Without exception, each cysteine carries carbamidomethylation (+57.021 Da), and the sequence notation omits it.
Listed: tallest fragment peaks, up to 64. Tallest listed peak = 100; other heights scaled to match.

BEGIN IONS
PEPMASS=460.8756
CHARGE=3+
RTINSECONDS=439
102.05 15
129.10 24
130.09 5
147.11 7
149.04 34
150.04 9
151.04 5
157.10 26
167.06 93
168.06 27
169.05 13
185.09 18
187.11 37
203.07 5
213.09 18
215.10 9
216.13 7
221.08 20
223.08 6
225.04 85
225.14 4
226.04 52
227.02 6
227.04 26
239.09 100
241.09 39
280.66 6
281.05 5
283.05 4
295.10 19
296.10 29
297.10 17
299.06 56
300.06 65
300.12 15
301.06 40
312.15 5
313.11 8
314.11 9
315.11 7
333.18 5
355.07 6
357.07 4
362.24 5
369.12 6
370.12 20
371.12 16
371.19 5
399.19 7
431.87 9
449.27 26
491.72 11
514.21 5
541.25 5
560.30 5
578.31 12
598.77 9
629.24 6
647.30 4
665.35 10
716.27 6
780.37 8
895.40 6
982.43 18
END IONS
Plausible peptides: {"SPDVSDDSESSKK": 0.99}
Elemental formula: C54H89N15O27 | Monoisotopic mass: 1379.6052 Da | Precursor error: -0.2 ppm | Measured neutral mass: 1379.605 Da
Peak assignments: imm. E 102.05, y1-H2O+ 129.10, y1-NH3+ 130.09, y1+ 147.11, a2+ 157.10, b2+ 185.09, y4-H2O++ 216.13, y4++ 225.14, y5-H2O++ 280.66, b3+ 300.12, y6++ 333.18, y3+ 362.24, a4+ 371.19, b4+ 399.19, y12+++ 431.87, y4+ 449.27, y9++ 491.72, y10++ 541.25, y5-H2O+ 560.30, y5+ 578.31, y11++ 598.77, y6+ 665.35, b7+ 716.27, y7+ 780.37, y8+ 895.40, y9+ 982.43

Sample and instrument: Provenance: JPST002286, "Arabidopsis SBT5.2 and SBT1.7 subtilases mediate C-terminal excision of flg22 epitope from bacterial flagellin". Experimental condition: organism: Arabidopsis thaliana; strain: Columbia; material: native 2D gel piece of submerged culture medium; genotype: wild type; medium: B5 liquid medium with 1% sucrose; extract: in-gel Lys-C/trypsin digest. Proteins were digested with trypsin. Mass spectrometer: Q Exactive. Fragmentation method: HCD.